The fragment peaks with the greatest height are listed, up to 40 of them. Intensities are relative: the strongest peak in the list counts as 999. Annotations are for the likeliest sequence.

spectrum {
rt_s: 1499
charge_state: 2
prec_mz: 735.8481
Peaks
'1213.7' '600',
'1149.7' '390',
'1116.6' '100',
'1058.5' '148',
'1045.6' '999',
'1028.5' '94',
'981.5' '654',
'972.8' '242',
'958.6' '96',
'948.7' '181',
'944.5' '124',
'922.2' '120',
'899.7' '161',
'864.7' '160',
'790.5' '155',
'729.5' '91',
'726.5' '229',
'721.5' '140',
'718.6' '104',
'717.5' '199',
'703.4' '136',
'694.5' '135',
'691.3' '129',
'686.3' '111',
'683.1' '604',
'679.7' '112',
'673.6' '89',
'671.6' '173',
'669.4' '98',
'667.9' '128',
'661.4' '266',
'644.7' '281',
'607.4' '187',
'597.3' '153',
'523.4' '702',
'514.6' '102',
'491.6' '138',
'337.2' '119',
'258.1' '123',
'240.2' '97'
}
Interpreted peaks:
y5 661.4
y6 790.5
y8 948.7
y9 1045.6
y10 1116.6
y11 1213.7
y11^2 607.4
y12^2 671.6
b2 258.1
b2-H2O 240.2
b3-H2O 337.2
b11-H2O 1149.7
b5 or y9^2 523.4
Peptide matches:
  EQPAPSAEPM[Oxidation]IER | 0.99
Modifications: oxidation on M10 | Molecular formula: C61H99N17O23S | Monoisotopic mass: 1469.6820 Da | Matched intensity: 46% | Cleavages seen: 7 of 12 | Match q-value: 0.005 | Neutral mass: 1469.682 Da | Order not shown by the fragments: S6-A7, P9-R13

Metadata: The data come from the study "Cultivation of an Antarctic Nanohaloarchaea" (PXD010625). Conditions of this sample: run type: fraction series; organism: Candidatus Nanohaloarchaeum antarcticus with Halorubrum lacusprofundi (enrichment co-culture); material: cells (whole cell protein extract); extract: SDS-PAGE gel slice, in-gel trypsin digest; fraction: gel slice 95-175 kDa. Protein cleavage by trypsin. MS used: Orbitrap Fusion Lumos. Fragment masses are of low resolution, good to about 0.5 m/z.